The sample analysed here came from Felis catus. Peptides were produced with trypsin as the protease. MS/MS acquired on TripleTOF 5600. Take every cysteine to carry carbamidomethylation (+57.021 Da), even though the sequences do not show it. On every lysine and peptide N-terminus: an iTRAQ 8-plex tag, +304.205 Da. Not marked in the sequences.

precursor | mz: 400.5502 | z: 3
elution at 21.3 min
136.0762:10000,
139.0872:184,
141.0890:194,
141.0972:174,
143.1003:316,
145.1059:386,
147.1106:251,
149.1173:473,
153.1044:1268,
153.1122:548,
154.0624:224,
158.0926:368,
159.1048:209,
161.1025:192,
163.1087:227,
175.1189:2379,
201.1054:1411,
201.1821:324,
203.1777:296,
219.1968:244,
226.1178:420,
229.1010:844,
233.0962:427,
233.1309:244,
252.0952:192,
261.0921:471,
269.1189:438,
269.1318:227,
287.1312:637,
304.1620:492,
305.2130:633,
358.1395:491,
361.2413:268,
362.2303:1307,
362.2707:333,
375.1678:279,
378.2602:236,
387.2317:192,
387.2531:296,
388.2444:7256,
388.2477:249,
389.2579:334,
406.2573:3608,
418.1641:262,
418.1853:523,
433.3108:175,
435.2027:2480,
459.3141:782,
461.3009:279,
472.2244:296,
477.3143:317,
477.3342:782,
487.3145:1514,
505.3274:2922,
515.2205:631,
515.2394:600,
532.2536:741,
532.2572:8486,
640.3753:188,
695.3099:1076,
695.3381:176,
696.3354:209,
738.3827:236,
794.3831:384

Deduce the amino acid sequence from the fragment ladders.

The neutral mass of the precursor (m/z 400.5502, 3+) is 1198.629 Da.

In the y series, reading runs from the C-terminus and begins at water plus a proton (19.018):
y1 175.1189: +156.1011 = R
y2 304.1620: +129.0431 = E
y3 435.2027: +131.0407 = M
y4 532.2536: +97.0509 = P
y5 695.3099: +163.0563 = Y
y6 794.3831: +99.0732 = V
From the final y ion to the full peptide (MH+): 405.25 = T with the terminal +304.21

b ladder from the N-terminus, baseline proton = 1.007:
b1 406.2573: +405.2500 = T with the terminal +304.21
b2 505.3274: +99.0701 = V

The matching peptide is TVYPMER; 1198.632 Da is its calculated mass.

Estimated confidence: confident
Marked peaks: y1 at 175.1189, y2 at 304.1620, y3 at 435.2027, y4 at 532.2536, y5 at 695.3099, y6 at 794.3831, b1 at 406.2573, b2 at 505.3274, y1-NH3 at 158.0926, y2-NH3 at 287.1312, y4-NH3 at 515.2205, b2-H2O at 487.3145, a1 at 378.2602, a2 at 477.3342, int. PM-CO at 201.1054, int. PM at 229.1010, int. ME-CO at 233.0962, int. ME at 261.0921, int. PME at 358.1395, Imm-Y at 136.0762, cleaved tag at 305.2130